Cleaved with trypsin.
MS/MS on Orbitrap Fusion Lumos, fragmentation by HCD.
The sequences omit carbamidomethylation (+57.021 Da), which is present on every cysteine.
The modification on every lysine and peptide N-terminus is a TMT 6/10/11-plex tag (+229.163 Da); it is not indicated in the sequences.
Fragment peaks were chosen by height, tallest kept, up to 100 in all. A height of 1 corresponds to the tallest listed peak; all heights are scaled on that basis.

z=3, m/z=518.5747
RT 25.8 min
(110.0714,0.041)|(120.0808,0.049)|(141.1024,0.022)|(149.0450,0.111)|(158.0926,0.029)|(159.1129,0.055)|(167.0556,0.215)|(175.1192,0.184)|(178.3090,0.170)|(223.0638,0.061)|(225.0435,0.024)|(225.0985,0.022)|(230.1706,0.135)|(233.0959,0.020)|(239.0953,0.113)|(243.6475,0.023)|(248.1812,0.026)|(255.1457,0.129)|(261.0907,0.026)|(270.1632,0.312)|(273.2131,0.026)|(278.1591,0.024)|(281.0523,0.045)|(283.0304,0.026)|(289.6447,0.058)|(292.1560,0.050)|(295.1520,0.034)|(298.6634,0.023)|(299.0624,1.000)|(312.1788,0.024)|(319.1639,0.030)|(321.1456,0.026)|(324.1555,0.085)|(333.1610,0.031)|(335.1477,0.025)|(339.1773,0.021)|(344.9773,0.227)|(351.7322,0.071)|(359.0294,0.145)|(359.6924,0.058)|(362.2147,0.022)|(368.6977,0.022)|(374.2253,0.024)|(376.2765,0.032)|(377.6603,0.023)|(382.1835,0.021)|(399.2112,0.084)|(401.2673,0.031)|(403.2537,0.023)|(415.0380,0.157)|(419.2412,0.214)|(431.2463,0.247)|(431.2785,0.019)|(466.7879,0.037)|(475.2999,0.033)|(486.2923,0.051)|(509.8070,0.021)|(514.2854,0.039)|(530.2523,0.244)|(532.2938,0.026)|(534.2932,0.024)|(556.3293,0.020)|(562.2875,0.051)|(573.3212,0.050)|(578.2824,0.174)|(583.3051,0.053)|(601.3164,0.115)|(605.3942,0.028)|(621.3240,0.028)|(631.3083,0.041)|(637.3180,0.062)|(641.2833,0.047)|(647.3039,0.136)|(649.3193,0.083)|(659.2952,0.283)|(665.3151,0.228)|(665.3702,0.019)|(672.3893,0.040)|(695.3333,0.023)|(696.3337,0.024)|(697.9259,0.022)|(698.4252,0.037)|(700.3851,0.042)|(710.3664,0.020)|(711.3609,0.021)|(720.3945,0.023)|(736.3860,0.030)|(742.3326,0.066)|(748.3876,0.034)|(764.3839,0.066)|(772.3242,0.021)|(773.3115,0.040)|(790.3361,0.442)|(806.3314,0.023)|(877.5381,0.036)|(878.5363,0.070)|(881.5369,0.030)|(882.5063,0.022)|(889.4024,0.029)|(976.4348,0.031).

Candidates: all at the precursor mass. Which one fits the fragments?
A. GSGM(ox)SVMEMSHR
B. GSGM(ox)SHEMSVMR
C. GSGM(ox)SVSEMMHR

Option A. The b and y ion matches total 13 for A, 7 for B and 10 for C.

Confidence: 99%
Ions assigned: 790.3361 y6, 659.2952 y5, 431.2463 b3, 530.2523 y4, 665.3151 b5, 175.1192 y1, 578.2824 b4, 647.3039 b5-H2O, 230.1706 whole tag, 601.3164 b5-CH4SO, 399.2112 y3, 764.3839 b6, 637.3180 a5, 641.2833 y5-H2O, 700.3851 b6-CH4SO, 110.0714 imm H, 773.3115 y6-NH3, 514.2854 b4-CH4SO, 295.1520 y2-NH3, 976.4348 y8, 736.3860 a6, 889.4024 y7, 158.0926 y1-NH3, 321.1456 y5-H2O^2, 374.2253 b2, 312.1788 y2, 403.2537 a3, 772.3242 y6-H2O, 382.1835 y3-NH3